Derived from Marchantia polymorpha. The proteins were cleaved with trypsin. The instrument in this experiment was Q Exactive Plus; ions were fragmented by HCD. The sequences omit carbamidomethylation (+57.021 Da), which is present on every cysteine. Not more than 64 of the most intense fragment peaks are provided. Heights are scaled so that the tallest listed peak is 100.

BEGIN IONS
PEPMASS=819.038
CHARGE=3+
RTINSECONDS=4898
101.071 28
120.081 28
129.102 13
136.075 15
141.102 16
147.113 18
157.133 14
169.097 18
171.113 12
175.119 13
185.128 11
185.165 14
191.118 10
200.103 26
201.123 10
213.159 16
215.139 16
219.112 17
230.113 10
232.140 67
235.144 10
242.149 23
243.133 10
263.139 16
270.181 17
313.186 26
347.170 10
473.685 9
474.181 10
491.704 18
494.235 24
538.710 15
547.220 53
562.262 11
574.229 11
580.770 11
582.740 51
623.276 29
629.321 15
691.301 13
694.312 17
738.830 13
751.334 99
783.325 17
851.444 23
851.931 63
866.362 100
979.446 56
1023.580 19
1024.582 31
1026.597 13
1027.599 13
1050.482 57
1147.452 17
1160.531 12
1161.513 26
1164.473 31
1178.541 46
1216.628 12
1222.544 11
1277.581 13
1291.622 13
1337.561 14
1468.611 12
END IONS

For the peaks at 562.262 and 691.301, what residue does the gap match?
Gap of 129.039 observed, consistent with residue mass 129.043 for glutamate (E).

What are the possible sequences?
FATQNECNQAIQALDGAEFDGR (confidence 99%)

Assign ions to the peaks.
101.07 (Imm-Q), 120.08 (Imm-F), 157.13 (int. AI-CO), 175.12 (y1), 185.13 (int. AI), 191.12 (a2), 200.10 (int. QA), 219.11 (b2), 230.11 (int. TQ), 232.14 (y2), 242.15 (int. IQ), 313.19 (int. QAI), 347.17 (y3), 494.24 (y4), 562.26 (b5), 580.77 (y11-H2O^2+), 623.28 (y5), 691.30 (b6), 694.31 (y6), 751.33 (y7), 866.36 (y8), 979.45 (y9), 1050.48 (y10), 1147.45 (b10-NH3), 1160.53 (y11-H2O), 1161.51 (y11-NH3), 1164.47 (b10), 1178.54 (y11), 1291.62 (y12)

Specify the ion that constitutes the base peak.
What appears at m/z 866.362 is y8, namely the last 8 residues (DGAEFDGR), charge 1+.

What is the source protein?
RRM domain-containing protein (Mp_3g24820, A0AAF6B4H0), residues 245 to 266.

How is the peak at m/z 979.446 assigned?
m/z 979.446: y9, the last 9 residues (LDGAEFDGR), charge 1+.